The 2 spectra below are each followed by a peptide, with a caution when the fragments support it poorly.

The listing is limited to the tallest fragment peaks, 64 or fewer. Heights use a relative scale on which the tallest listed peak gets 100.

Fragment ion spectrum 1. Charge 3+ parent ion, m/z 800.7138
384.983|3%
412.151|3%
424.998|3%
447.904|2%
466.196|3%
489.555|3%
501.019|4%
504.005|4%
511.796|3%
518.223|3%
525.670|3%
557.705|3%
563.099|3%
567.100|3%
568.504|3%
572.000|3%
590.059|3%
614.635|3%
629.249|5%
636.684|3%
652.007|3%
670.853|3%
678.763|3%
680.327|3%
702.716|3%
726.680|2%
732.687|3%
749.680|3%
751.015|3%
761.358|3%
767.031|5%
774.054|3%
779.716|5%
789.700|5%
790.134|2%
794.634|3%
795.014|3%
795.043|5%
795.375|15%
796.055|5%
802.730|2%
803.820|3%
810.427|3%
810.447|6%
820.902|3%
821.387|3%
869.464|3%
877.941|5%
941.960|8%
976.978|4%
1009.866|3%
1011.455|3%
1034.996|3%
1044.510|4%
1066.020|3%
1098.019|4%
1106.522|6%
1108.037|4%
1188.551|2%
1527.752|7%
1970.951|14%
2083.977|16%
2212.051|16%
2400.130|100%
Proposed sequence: TSQNSELNNM(+15.99)QDLVEDYKKK
Estimated confidence: good, 90%
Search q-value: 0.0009
From protein: Keratin, type II cytoskeletal 2 epidermal (KRT2, P35908)
Fragment matches:
mz,ion
810.427,y(6)
511.796,y(8)^2+
820.902,y(13)^2+
941.960,y(15)^2+
2083.977,y(17)
2212.051,y(18)
1106.522,y(18)^2+
767.031,y(19)^3+
518.223,b(5)
976.978,y(16)-NH3^2+
1098.019,y(18)-NH3^2+
629.249,b(6)-H2O
795.043,precursor-NH3^3+
2400.130,precursor

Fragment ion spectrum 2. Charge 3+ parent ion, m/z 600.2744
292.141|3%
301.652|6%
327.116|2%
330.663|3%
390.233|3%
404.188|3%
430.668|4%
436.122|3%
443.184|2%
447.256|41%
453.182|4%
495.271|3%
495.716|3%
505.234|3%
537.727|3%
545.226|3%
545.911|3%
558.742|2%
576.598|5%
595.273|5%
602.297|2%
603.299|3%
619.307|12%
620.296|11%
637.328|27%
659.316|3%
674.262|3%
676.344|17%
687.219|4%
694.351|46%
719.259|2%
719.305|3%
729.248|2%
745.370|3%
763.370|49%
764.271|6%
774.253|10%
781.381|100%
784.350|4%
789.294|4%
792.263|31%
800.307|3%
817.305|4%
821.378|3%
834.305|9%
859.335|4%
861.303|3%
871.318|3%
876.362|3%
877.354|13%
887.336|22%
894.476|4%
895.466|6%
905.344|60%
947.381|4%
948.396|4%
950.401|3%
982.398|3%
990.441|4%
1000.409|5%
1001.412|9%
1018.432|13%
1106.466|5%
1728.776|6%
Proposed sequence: SC(+57.02)PNC(+57.02)RRSSM(+15.99)KPGFV
Estimated confidence: tentative, 50%
Could also be: SC(+57.02)PNC(+57.02)RRSSMKP(+15.99)GFV (speculative, 5%)
The site of the modification is ambiguous.
Fragment matches, taking the likeliest candidate:
mz,ion
694.351,y(6)
781.381,y(7)
1018.432,b(8)
763.370,y(7)-H2O
327.116,b(3)-H2O
1000.409,b(8)-H2O
1001.412,b(8)-NH3
990.441,a(8)

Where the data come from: The analysed material came from Homo sapiens. The sample was digested using trypsin. MS/MS on timsTOF Pro, fragmentation by CID.